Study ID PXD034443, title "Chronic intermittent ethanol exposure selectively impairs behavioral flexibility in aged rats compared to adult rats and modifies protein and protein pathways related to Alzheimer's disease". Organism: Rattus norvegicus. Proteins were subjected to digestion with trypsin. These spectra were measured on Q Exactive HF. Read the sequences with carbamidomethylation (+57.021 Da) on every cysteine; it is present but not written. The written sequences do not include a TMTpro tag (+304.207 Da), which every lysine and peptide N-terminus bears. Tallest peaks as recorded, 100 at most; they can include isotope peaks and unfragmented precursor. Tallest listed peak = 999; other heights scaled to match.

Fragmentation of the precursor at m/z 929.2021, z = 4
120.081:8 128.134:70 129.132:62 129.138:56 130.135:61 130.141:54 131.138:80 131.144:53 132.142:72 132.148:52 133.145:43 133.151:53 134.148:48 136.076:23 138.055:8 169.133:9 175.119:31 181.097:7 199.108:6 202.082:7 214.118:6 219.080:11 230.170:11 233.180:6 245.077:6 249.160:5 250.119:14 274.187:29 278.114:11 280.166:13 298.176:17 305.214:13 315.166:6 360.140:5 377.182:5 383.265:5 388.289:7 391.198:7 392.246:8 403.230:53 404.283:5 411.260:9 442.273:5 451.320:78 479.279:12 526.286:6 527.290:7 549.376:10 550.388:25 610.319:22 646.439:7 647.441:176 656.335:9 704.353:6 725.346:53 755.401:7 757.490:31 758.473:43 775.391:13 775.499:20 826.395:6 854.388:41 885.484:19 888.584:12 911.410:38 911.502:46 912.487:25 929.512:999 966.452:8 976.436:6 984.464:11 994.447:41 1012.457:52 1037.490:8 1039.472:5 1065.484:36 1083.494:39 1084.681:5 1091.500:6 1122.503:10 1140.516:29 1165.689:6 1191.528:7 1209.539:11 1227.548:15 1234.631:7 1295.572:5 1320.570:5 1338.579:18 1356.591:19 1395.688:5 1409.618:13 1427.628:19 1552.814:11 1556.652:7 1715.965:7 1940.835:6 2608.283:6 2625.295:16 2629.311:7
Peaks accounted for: 451.320 y1 +K, 550.388 y2 +V, 647.441 y3 +P, 775.499 y4 +Q, 888.584 y5 +I, 1165.689 y7 +NY, 392.246 b1 +S, 479.279 b2 +S, 610.319 b3 +M, 725.346 b4 +D, 854.388 b5 +E, 911.410 b6 +G, 1012.457 b7 +T, 1083.494 b8 +A, 1140.516 b9 +G, 1227.548 b10 +S, 1356.591 b11 +E, 1427.628 b12 +A, 757.490 y4-H2O, 758.473 y4-NH3, 994.447 b7-H2O, 1065.484 b8-H2O, 1122.503 b9-H2O, 1209.539 b10-H2O, 1338.579 b11-H2O, 1409.618 b12-H2O, 1556.652 b13-H2O, 1940.835 b17-CH4SO, 826.395 a5, 984.464 a7, 202.082 int SN, 214.118 int VN, 219.080 int SM, 245.077 int DE, 250.119 int NY-CO, 278.114 int NY, 315.166 int SNL, 360.140 int TEE, 377.182 int VNY, 391.198 int NYI, 136.076 Y immonium, 305.214 whole tag, 128.134 reporter ion, 129.132 reporter ion, 129.138 reporter ion, 130.135 reporter ion, 130.141 reporter ion, 131.138 reporter ion, 131.144 reporter ion, 132.142 reporter ion, 132.148 reporter ion, 133.145 reporter ion, 133.151 reporter ion, 134.148 reporter ion
Hits: {"SSMDEGTAGSEAM[Oxidation]ATEEMSNLVNYIQPVK": "about even", "SSMDEGTAGSEAMATEEM[Oxidation]SNLVNYIQPVK": "about even"}
These differ only in where the modification sits.
Species: Rattus norvegicus
Precursor neutral mass: 3712.779 Da